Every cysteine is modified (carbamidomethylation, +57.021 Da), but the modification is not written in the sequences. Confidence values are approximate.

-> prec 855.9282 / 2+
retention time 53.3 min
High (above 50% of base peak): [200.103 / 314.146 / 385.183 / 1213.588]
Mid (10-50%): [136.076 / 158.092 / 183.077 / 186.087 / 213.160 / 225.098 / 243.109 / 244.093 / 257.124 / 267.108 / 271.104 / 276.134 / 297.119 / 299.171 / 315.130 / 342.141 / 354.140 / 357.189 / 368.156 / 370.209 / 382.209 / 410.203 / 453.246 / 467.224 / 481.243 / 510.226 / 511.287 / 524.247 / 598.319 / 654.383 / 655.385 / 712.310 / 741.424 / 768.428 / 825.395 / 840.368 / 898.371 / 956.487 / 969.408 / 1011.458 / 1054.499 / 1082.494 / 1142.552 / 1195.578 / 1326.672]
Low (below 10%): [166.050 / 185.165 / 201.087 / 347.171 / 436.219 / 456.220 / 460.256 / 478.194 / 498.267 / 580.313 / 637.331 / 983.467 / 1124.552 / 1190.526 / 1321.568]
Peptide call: AQNAIAGEGMGISHELI (0.99)
Share of listed intensity explained: 63%; From protein: Interferon-induced GTP-binding protein Mx1 (MX1, P20591); Position in protein: 146-162; Order not fixed by the main ion series: A1-Q2, G7-E8, G9-M10, G11-I12, H14-I17
Fragment annotation:
  158.092 int(NA-28)
  183.077 b2-17
  186.087 int(NA)
  200.103 b2
  225.098 int(SH)
  243.109 int(QN)
  244.093 int(GEG)
  267.108 int(HE)
  297.119 b3-17
  299.171 int(NAI)
  314.146 b3
  315.130 int(AGEG)
  354.140 int(SHE)
  357.189 a4
  368.156 b4-17
  370.209 int(NAIA)
  385.183 b4
  467.224 int(ISHE)
  481.243 b5-17
  498.267 b5
  511.287 y4
  580.313 y5-18
  598.319 y5
  768.428 y7
  956.487 y9
  1142.552 y11
  1195.578 y12-18
  1213.588 y12
  1326.672 y13

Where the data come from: The sample is from Homo sapiens. These are HCD spectra.